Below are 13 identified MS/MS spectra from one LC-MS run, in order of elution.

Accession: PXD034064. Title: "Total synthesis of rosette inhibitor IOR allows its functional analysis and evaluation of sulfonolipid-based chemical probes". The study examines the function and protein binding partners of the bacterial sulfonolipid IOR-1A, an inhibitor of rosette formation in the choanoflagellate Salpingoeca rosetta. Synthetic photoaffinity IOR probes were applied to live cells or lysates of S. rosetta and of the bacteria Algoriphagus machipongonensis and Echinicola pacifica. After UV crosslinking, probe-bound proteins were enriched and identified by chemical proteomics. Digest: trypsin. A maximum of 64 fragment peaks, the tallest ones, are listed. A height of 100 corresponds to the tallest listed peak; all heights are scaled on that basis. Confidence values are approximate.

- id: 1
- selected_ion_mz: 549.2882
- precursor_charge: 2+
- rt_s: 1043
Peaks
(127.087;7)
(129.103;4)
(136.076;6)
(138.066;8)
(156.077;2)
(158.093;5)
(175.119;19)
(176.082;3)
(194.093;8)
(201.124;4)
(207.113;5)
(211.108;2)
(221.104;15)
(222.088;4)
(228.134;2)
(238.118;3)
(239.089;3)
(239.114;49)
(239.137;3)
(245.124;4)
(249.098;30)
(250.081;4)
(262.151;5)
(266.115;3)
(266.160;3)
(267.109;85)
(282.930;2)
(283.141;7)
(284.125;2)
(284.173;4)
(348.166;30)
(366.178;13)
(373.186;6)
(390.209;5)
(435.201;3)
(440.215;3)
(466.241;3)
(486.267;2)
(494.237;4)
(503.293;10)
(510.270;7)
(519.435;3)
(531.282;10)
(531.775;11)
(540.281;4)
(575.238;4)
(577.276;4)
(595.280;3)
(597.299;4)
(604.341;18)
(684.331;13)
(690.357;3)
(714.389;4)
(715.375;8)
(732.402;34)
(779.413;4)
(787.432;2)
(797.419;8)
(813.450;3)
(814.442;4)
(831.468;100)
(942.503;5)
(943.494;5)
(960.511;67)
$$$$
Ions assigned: {"y1": 175.119, "y2": 262.151, "y3": 390.209, "y4": 503.293, "y5": 604.341, "y6": 732.402, "y7": 831.468, "y8": 960.511, "b2": 267.109, "b3": 366.178, "b4": 494.237, "b5": 595.280, "y1-17": 158.093, "y2-17": 245.124, "y3-17": 373.186, "y4-17": 486.267, "y6-18": 714.389, "y6-17": 715.375, "y7-18": 813.450, "y7-17": 814.442, "y8-18": 942.503, "b2-18": 249.098, "b3-18": 348.166, "b5-18": 577.276, "b6-18": 690.357, "a2": 239.114, "a4": 466.241, "precursor-18^2": 540.281, "internal-VQ": 228.134}
Candidate sequences:
* HEVQTLQSR (very high, 99%)
Cleavages seen: 8 of 8

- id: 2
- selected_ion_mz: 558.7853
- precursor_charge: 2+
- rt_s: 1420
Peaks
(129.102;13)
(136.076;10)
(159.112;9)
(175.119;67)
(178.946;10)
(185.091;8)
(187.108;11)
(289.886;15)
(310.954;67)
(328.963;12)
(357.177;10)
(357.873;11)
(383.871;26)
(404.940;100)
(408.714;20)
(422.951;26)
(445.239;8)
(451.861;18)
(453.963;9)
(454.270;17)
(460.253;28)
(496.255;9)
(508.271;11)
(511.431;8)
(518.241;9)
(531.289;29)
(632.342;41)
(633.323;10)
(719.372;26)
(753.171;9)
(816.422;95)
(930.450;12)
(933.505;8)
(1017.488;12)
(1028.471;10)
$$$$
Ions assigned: {"y1": 175.119, "y4": 460.253, "y5": 531.289, "y6": 632.342, "y7": 719.372, "y8": 816.422, "y8^2": 408.714, "y10": 1017.488, "b2": 187.108, "a2": 159.112, "internal-PS": 185.091, "internal-PSTA": 357.177}
Candidate sequences:
* VSNPSTAAVDR (very high, 99%)
Cleavages seen: 8 of 10

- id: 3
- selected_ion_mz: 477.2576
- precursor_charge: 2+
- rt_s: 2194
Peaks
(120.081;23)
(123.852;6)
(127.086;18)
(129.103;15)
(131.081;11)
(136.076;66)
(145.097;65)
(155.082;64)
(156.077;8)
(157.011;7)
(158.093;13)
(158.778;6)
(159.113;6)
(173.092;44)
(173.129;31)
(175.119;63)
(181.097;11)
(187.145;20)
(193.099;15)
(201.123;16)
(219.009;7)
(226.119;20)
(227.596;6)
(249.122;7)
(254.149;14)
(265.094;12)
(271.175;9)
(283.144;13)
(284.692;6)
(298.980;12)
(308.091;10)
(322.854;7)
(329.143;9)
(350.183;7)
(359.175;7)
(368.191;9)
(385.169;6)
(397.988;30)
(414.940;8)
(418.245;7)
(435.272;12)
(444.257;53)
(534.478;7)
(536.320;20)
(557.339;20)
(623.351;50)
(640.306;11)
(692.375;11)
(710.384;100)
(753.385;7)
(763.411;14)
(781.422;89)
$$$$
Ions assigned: {"y1": 175.119, "y3": 435.272, "y4": 536.320, "y5": 623.351, "y6": 710.384, "y7": 781.422, "b2": 173.092, "y1-17": 158.093, "y2-17": 271.175, "y3-17": 418.245, "y6-18": 692.375, "y7-18": 763.411, "b2-18": 155.082, "b3-18": 226.119, "a2": 145.097, "internal-TF": 249.122, "imm(F)": 120.081}
Candidate sequences:
* ATASSTFLR (very high, 99%)
Cleavages seen: 6 of 8

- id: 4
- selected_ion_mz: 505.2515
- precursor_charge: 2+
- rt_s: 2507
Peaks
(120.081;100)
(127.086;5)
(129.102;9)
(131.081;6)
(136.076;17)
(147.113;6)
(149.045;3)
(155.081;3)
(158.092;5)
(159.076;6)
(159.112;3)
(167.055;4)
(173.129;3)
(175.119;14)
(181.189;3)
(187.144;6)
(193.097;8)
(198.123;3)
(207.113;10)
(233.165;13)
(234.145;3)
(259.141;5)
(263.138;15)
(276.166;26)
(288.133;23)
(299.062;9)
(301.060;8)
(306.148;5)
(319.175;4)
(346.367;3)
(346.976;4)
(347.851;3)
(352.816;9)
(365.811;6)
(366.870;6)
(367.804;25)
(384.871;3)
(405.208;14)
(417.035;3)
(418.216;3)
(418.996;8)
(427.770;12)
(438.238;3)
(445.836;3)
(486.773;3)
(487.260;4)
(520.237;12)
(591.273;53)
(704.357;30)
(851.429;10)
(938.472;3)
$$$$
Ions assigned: {"y1": 175.119, "y2": 276.166, "y3": 405.208, "y4": 520.237, "y5": 591.273, "y6": 704.357, "y7": 851.429, "b2": 159.076, "b3": 306.148, "y1-17": 158.092, "y2-17": 259.141, "b3-18": 288.133, "a2": 131.081, "imm(F)": 120.081}
Candidate sequences:
* ASFLADETR (very high, 99%)
Cleavages seen: 7 of 8

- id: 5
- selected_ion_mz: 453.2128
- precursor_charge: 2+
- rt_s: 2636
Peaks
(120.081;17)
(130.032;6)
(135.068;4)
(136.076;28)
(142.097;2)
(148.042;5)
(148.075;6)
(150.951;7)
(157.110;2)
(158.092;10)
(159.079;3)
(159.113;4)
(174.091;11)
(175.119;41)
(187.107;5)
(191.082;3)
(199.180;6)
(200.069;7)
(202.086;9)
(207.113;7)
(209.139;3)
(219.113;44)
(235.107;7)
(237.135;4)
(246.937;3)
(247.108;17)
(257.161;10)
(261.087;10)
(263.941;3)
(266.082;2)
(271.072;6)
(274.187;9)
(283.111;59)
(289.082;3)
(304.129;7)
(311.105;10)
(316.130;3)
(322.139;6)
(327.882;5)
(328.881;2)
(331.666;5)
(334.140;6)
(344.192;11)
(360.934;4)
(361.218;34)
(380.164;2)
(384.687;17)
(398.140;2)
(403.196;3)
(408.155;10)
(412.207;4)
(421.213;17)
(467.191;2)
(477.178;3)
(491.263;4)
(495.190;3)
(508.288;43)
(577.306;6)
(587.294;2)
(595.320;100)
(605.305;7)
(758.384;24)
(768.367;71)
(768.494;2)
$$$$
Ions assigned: {"y1": 175.119, "y2": 274.187, "y3": 361.218, "y4": 508.288, "y5": 595.320, "y6": 758.384, "b2": 311.105, "b3": 398.140, "y1-18": 157.110, "y1-17": 158.092, "y2-17": 257.161, "y3-17": 344.192, "y4-17": 491.263, "y5-18": 577.306, "b2-64": 247.108, "b3-64": 334.140, "a2": 283.111, "precursor-64^2": 421.213, "internal-SV-28": 159.113, "internal-SV": 187.107, "internal-SF-28": 207.113, "internal-SF": 235.107, "internal-SFS-18": 304.129, "internal-SFS": 322.139, "imm(F)": 120.081, "imm(Y)": 136.076}
Candidate sequences:
* M[Oxidation]YSFSVR (very high, 99%)
Cleavages seen: 6 of 6

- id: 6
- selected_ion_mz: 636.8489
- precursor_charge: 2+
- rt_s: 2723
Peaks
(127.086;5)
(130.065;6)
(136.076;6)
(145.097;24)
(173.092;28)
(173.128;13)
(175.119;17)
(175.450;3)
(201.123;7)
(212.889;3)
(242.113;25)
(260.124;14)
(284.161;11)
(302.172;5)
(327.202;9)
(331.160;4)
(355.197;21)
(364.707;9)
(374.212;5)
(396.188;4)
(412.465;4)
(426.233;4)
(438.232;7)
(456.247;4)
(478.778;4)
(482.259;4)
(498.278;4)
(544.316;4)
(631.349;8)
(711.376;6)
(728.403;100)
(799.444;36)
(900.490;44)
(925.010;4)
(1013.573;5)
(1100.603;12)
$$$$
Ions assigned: {"y1": 175.119, "y3": 374.212, "y5": 544.316, "y6": 631.349, "y7": 728.403, "y7^2": 364.707, "y8": 799.444, "y9": 900.490, "y10": 1013.573, "y11": 1100.603, "b2": 173.092, "b3": 260.124, "b3-18": 242.113, "b4-18": 355.197, "b5-18": 456.247, "a2": 145.097, "internal-SL-28": 173.128, "internal-SL": 201.123, "internal-SLT-18": 284.161, "internal-SLT": 302.172, "internal-PSGLA": 426.233}
Candidate sequences:
* TASLTAPSGLAQR (very high, 99%)
Cleavages seen: 9 of 12

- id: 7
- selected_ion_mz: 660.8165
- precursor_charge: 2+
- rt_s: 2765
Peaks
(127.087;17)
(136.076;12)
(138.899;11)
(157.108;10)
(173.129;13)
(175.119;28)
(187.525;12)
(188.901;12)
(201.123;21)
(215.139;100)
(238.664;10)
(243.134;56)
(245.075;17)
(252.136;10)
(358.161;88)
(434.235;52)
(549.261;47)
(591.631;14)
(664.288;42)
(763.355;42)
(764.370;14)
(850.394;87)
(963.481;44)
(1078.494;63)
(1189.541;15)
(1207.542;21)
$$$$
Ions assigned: {"y1": 175.119, "y4": 434.235, "y5": 549.261, "y6": 664.288, "y7": 763.355, "y8": 850.394, "y9": 963.481, "y10": 1078.494, "y11": 1207.542, "b2": 243.134, "b3": 358.161, "y1-18": 157.108, "y11-18": 1189.541, "a2": 215.139, "internal-LS-28": 173.129, "internal-LS": 201.123, "internal-ED": 245.075}
Candidate sequences:
* IEDLSVDDATSR (very high, 99%)
Cleavages seen: 9 of 11

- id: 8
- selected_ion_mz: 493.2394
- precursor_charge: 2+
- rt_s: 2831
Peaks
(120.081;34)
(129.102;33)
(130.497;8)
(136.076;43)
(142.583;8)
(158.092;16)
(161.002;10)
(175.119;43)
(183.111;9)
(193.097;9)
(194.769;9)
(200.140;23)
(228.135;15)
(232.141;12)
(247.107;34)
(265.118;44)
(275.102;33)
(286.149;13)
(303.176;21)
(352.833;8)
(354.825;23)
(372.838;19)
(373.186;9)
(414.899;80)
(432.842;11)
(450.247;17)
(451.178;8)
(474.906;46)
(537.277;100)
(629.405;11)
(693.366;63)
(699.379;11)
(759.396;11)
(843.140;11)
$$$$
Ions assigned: {"y1": 175.119, "y2": 232.141, "y3": 303.176, "y4": 450.247, "y5": 537.277, "y7": 693.366, "y1-17": 158.092, "y3-17": 286.149, "b2-18": 275.102, "a2": 265.118, "imm(F)": 120.081, "imm(Y)": 136.076}
Candidate sequences:
* EYGVSFAGR (very high, 99%)
Cleavages seen: 6 of 8

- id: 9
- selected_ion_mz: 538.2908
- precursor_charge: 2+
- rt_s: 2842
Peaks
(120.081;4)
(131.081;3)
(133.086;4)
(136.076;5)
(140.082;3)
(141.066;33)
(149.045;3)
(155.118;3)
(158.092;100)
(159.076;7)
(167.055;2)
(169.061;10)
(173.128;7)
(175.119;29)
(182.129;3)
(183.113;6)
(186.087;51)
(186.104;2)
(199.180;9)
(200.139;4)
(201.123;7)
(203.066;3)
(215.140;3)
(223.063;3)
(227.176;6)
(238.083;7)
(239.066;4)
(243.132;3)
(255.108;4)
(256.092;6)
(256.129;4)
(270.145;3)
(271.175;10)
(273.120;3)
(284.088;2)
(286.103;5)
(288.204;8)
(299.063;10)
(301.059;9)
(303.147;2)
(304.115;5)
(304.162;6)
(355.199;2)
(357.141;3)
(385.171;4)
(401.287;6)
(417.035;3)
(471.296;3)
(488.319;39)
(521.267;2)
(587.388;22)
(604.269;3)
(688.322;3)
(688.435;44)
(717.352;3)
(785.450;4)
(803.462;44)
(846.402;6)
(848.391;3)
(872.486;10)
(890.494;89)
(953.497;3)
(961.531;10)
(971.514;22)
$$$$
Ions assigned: {"y1": 175.119, "y2": 288.204, "y3": 401.287, "y4": 488.319, "y5": 587.388, "y6": 688.435, "y7": 803.462, "y8": 890.494, "y9": 961.531, "b2": 186.087, "b3": 273.120, "y2-17": 271.175, "y4-17": 471.296, "y7-18": 785.450, "y8-18": 872.486, "b2-17": 169.061, "b3-18": 255.108, "b3-17": 256.092, "a2": 158.092, "internal-AS-28": 131.081, "internal-AS-18": 141.066, "internal-AS": 159.076, "internal-TV-28": 173.128, "internal-TV-18": 183.113, "internal-IL-28": 199.180, "internal-TV": 201.123, "internal-SD": 203.066, "internal-IL": 227.176, "internal-SDT-18": 286.103, "internal-SDT": 304.115}
Candidate sequences:
* NASDTVSILR (very high, 99%)
Cleavages seen: 9 of 9

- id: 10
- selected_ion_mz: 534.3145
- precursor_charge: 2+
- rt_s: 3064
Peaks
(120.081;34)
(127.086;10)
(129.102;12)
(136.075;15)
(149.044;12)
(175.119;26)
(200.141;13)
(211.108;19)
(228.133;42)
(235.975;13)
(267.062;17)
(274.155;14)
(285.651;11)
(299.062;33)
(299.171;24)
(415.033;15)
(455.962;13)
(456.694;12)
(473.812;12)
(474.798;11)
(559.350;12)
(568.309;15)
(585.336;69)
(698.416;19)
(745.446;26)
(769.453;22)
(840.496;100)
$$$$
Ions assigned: {"y1": 175.119, "y5": 585.336, "y6": 698.416, "y7": 769.453, "y8": 840.496, "b2": 228.133, "b3": 299.171, "y5-17": 568.309, "b2-17": 211.108, "a2": 200.141}
Candidate sequences:
* VQAAIPEALR (very high, 99%)
Cleavages seen: 5 of 9

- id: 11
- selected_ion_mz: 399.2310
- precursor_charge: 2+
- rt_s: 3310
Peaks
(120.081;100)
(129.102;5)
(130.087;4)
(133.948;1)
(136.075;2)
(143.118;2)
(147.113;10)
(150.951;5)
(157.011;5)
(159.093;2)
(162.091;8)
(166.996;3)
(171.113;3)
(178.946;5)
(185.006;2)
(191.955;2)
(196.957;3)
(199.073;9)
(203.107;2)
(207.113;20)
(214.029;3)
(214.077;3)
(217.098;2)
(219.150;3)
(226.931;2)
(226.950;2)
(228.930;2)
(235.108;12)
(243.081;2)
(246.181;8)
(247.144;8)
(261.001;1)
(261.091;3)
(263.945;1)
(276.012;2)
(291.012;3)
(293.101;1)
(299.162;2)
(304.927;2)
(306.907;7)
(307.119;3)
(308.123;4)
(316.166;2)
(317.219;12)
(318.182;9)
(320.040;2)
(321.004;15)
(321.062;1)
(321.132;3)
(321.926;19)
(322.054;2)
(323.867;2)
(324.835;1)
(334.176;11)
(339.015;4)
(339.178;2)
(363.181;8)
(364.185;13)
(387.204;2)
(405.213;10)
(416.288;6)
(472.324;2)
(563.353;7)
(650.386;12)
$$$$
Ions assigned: {"y1": 147.113, "y2": 246.181, "y3": 317.219, "y4": 416.288, "y5": 563.353, "y6": 650.386, "b2": 235.108, "y1-18": 129.102, "y1-17": 130.087, "b2-18": 217.098, "a2": 207.113, "internal-VA-28": 143.118, "internal-VA": 171.113, "internal-FV-28": 219.150, "internal-FV": 247.144, "internal-SFV-18": 316.166, "internal-FVA": 318.182, "internal-SFV": 334.176, "internal-SFVA": 405.213, "imm(F)": 120.081}
Candidate sequences:
* FSFVAVK (very high, 99%)
Cleavages seen: 6 of 6

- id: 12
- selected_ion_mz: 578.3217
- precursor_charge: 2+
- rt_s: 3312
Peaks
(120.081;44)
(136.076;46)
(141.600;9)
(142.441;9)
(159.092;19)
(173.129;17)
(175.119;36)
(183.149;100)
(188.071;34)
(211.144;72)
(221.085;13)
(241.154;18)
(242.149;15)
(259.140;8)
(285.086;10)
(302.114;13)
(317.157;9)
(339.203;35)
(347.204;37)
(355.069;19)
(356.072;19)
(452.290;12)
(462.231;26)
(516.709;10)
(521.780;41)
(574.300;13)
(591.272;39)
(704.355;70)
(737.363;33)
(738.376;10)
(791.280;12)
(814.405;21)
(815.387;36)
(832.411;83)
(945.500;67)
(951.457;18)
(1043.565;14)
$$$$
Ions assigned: {"y1": 175.119, "y3": 347.204, "y4": 462.231, "y5": 591.272, "y6": 704.355, "y7": 832.411, "y8": 945.500, "y9^2": 521.780, "b2": 211.144, "b4": 452.290, "y2-17": 259.140, "y7-18": 814.405, "y7-17": 815.387, "a2": 183.149, "internal-LQ": 242.149, "internal-PLQ": 339.203}
Candidate sequences:
* LPLQIEDATR (very high, 99%)
Cleavages seen: 8 of 9

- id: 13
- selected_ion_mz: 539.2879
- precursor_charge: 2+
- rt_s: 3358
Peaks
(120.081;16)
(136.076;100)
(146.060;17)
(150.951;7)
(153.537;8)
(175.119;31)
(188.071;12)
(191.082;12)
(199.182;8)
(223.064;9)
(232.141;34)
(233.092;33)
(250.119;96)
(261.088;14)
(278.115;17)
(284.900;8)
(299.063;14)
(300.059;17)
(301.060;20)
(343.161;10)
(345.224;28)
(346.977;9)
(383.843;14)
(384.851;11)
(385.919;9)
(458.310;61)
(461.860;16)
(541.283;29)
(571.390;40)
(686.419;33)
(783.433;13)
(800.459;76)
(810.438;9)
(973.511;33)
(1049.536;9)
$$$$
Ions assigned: {"y1": 175.119, "y2": 232.141, "y3": 345.224, "y4": 458.310, "y5": 571.390, "y6": 686.419, "y7": 800.459, "b2": 278.115, "y7-17": 783.433, "b2-17": 261.088, "a2": 250.119, "internal-NDI": 343.161, "imm(Y)": 136.076}
Candidate sequences:
* NYNDILIGR (very high, 99%)
Cleavages seen: 7 of 8